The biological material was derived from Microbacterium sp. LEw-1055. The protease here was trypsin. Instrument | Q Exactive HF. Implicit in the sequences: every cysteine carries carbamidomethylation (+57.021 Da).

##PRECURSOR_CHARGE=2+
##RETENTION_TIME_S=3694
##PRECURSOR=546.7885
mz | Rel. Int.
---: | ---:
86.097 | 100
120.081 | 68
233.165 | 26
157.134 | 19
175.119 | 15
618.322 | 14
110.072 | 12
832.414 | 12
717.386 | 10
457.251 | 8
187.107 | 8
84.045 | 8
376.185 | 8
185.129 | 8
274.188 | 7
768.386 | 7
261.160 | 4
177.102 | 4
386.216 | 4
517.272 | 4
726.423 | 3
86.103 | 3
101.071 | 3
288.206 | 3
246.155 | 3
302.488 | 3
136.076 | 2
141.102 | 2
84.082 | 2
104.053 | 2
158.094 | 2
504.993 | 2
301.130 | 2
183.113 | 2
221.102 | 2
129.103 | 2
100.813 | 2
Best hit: LFDVTGGEVR (confidence 99%)
Modifications: none
Chemical formula: C48H77N13O16
Precursor mass error: +1.2 ppm
Explained intensity: 74%
Backbone bonds with an ion: 6 of 9
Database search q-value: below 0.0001
Neutral mass: 1091.562 Da
Residues the ladder does not order: L1-F2, G6-E8
Assigned peaks:
* 84.045 = imm E-18
* 86.097 = imm L/I
* 120.081 = imm F
* 158.094 = y1-17
* 175.119 = y1
* 233.165 = a2
* 261.160 = b2
* 274.188 = y2
* 376.185 = b3
* 457.251 = b4-18
* 517.272 = y5
* 618.322 = y6
* 717.386 = y7
* 832.414 = y8